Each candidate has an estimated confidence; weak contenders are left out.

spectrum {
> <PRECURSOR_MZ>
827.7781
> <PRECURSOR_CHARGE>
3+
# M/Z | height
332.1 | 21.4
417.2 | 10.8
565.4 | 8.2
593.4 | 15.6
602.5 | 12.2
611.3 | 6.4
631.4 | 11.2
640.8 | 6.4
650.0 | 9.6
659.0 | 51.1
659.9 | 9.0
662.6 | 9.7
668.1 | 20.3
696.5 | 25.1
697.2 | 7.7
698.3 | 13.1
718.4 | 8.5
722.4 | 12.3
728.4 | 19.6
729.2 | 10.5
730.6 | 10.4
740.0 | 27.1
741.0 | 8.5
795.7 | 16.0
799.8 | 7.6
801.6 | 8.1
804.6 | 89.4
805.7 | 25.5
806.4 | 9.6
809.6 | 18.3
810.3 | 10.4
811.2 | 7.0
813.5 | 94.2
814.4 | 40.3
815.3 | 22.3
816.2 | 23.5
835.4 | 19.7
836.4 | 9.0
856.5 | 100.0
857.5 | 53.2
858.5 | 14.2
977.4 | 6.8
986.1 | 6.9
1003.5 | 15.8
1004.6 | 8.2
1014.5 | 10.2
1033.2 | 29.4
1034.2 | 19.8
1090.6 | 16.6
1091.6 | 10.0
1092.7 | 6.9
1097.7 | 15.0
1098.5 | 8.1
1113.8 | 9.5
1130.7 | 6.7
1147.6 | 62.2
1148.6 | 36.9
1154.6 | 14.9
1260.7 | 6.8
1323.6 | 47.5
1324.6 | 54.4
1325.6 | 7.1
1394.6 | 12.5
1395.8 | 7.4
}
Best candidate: HM(+15.99)NLPILPTTSIGSFPQTLELR 99%
Mods: oxidation on M2
Elemental formula: C111H181N29O33S
Monoisotopic mass: 2480.3097 Da
Mass error: +1.1 ppm
Bond coverage: 10 of 21
Source protein: 5-methyltetrahydropteroyltriglutamate--homocysteine S-methyltransferase (KP509_12G086700, A0A8T2TNS2)
Taxon: Ceratopteris richardii
Order taken from the database: H1-I6, P8-S11, P16-Q17, T18-L19, L21-R22
Peak labels: y(3) (417.2) | b(11)-H2O(2+) (602.5) | b(11)(2+) (611.3) | y(5) (631.4) | b(12)-H2O(2+) (659.0) | b(12)(2+) (668.1) | b(13)(2+) (696.5) | b(6) (722.4) | b(14)(2+) (740.0) | b(15)-H2O(2+) (804.6) | b(15)(2+) (813.5) | b(7) (835.4) | b(7) M+1 (836.4) | y(7) (856.5) | y(7) M+1 (857.5) | y(8) (1003.5) | y(8) M+1 (1004.6) | b(19)(2+) or y(19)-H2O(2+) (1033.2) | y(9) (1090.6) | y(9) M+1 (1091.6) | b(20)(2+) (1097.7) | y(10)-NH3 (1130.7) | y(10) (1147.6) | y(10) M+1 (1148.6) | y(11) (1260.7)

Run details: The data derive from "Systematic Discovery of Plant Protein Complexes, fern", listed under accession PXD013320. The sample was taken from Ceratopteris richardii. Conditions of this sample: run type: fraction series; material: frond extract; extract: native extract, size exclusion chromatography. Enzymatic digestion was performed using trypsin. Measured on Orbitrap Fusion. Fragment tolerance: 0.5 m/z.